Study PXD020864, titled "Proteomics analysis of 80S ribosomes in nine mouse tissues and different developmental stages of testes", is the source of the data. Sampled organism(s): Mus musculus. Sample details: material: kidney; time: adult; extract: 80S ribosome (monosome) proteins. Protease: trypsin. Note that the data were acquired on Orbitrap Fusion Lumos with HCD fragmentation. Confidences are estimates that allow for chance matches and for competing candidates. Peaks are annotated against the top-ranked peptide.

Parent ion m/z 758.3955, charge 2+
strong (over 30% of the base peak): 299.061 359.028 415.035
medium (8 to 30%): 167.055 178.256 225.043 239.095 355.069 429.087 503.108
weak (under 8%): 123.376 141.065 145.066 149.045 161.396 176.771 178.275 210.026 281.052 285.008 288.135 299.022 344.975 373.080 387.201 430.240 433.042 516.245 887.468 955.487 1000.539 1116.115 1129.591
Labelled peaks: 430.240 y4, 887.468 y8, 1000.539 y9 +L, 1129.591 y10 +E, 141.065 b1 +[+43.0058]-P, 288.135 b2 +F, 387.201 b3 +V, 516.245 b4 +E
Candidates, best first: {"[+43.0058]-PFVELETNLPASR": "low"}